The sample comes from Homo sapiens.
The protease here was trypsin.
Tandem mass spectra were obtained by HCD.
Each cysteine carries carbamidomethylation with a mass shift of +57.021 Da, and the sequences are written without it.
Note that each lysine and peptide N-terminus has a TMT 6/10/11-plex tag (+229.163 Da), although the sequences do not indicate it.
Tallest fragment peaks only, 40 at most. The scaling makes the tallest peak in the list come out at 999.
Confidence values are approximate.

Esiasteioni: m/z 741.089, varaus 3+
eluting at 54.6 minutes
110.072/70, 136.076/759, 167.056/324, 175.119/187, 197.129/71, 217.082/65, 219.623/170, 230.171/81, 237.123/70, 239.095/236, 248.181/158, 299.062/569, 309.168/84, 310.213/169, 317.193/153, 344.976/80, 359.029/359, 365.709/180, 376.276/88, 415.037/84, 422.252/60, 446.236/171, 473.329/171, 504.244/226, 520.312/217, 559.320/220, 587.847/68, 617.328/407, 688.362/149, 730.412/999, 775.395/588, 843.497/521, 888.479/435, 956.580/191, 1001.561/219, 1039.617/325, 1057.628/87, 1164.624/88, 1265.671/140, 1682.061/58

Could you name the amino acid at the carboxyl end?
R = arginine.

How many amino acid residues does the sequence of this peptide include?
17 residues.

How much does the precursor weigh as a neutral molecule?
The m/z less the proton mass (1.00728), all multiplied by 3, is 2220.245 Da.

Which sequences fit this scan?
NCLLLLTYLISELEAAR
Confidence: 99%
Runners-up: none close

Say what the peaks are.
imm(Y)	136.076
y1	175.119
int. SE	217.082
intact tag	230.171
y3	317.193
y4	446.236
b2	504.244
y5	559.320
b3	617.328
y6	688.362
b4	730.412
y7	775.395
b5	843.497
y8	888.479
b6	956.580
y9	1001.561
b7-H2O	1039.617
b7	1057.628
y10	1164.624
y11	1265.671

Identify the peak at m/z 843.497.
That's b5 at m/z 843.497, in other words the first 5 residues (NCLLL), charge 1+.

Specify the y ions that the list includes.
y1, y3, y4, y5, y6, y7, y8, y9, y10 and y11.